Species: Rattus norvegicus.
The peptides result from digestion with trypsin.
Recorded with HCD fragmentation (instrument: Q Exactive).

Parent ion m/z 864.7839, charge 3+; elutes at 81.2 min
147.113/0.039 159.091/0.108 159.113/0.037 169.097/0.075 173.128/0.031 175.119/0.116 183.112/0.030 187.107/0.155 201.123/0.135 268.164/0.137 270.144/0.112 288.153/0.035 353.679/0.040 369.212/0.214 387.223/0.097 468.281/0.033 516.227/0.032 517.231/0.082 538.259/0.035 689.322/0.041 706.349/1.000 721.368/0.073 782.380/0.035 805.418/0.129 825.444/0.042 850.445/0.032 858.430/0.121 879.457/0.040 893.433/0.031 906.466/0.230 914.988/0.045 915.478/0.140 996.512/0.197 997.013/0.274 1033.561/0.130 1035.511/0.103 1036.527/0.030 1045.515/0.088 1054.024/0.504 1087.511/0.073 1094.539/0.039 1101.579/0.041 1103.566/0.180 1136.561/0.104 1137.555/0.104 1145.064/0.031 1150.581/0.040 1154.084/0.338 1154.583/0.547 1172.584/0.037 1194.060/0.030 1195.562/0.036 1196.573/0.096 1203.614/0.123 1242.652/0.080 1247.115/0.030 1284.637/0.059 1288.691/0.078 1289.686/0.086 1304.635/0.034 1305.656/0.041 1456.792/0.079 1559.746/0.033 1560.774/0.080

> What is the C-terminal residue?
Arginine, written R.

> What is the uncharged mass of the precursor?
Taking the proton mass 1.00728 off the m/z and then multiplying by 3 gives 2591.330 Da.

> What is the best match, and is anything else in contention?
VSVTVDYIRPASPATETVPAFSER
Estimated probability: 0.99
Runners-up: none found

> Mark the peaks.
| m/z | ion |
|---|---|
| 159.11 | a_2 |
| 169.10 | b_2-H2O |
| 173.13 | int(VT-CO) |
| 175.12 | y_1 |
| 183.11 | int(VT-H2O) |
| 187.11 | b_2 |
| 201.12 | int(VT) |
| 268.16 | b_3-H2O |
| 270.14 | int(PAT) |
| 288.15 | int(SVT) |
| 353.68 | y_6^2+ |
| 369.21 | b_4-H2O |
| 387.22 | b_4 |
| 468.28 | b_5-H2O |
| 538.26 | y_4 |
| 689.32 | y_6-NH3 |
| 706.35 | y_6 |
| 805.42 | y_7 |
| 858.43 | y_16^2+ |
| 906.47 | y_8 |
| 914.99 | y_17^2+ |
| 996.51 | y_18^2+ |
| 997.01 | y_18^2+ iso1 |
| 1033.56 | b_9 |
| 1035.51 | y_9 |
| 1045.52 | y_19-NH3^2+ |
| 1054.02 | y_19^2+ |
| 1094.54 | y_20-H2O^2+ |
| 1101.58 | b_21^2+ |
| 1103.57 | y_20^2+ |
| 1136.56 | y_10 |
| 1137.56 | y_10 iso1 |
| 1145.06 | y_21-H2O^2+ |
| 1154.08 | y_21^2+ |
| 1154.58 | y_21^2+ iso1 |
| 1203.61 | y_22^2+ |
| 1247.12 | y_23^2+ |
| 1288.69 | b_12 |
| 1289.69 | b_12 iso1 |
| 1304.64 | y_12 |
| 1456.79 | b_14 |
| 1559.75 | y_15 |

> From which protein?
Staphylococcal nuclease domain-containing protein 1 (Snd1, Q66X93), residues 414 to 437.

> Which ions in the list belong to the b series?
b2, b4, b9, b12, b14 and b21.

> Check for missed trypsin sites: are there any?
None present.